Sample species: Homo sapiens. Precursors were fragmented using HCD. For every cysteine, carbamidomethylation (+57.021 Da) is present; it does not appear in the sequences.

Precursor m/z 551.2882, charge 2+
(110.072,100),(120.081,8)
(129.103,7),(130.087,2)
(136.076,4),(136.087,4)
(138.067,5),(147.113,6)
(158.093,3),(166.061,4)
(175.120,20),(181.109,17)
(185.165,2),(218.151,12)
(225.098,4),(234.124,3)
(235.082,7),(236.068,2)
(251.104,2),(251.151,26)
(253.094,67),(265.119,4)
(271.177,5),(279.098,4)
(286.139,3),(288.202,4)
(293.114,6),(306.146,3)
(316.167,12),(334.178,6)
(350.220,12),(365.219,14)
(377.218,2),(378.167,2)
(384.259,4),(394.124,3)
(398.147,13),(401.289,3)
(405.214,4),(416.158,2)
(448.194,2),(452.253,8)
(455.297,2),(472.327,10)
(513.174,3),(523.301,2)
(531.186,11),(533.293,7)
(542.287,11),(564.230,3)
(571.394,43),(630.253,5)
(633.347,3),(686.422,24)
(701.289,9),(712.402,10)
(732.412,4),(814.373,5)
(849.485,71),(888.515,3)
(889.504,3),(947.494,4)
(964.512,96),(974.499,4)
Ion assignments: 110.072 imm. H | 136.076 imm. Y | 158.093 y1-NH3 | 175.120 y1 | 225.098 a2 | 235.082 b2-H2O | 251.104 internal-DY-CO | 253.094 b2 | 271.177 y2-NH3 | 279.098 internal-DY | 286.139 internal-DVA | 288.202 y2 | 378.167 internal-YDV | 384.259 y3-NH3 | 394.124 internal-DYD | 398.147 b3-H2O | 401.289 y3 | 416.158 b3 | 455.297 y4-NH3 | 472.327 y4 | 513.174 b4-H2O | 531.186 b4 | 542.287 precursor-H2O++ | 571.394 y5 | 630.253 b5 | 686.422 y6 | 701.289 b6 | 814.373 b7 | 849.485 y7 | 947.494 y8-NH3 | 964.512 y8
Putative IDs: {"HDYDVALLR": "99%"}
Formula: C49H76N14O15
Calculated monoisotopic mass: 1100.5615 Da
Mass error: +0.4 ppm
Bonds covered: 8 of 8
Source protein: Transmembrane protease serine 5 (TMPRSS5, Q9H3S3)
Taxon: Homo sapiens
Measured neutral mass: 1100.562 Da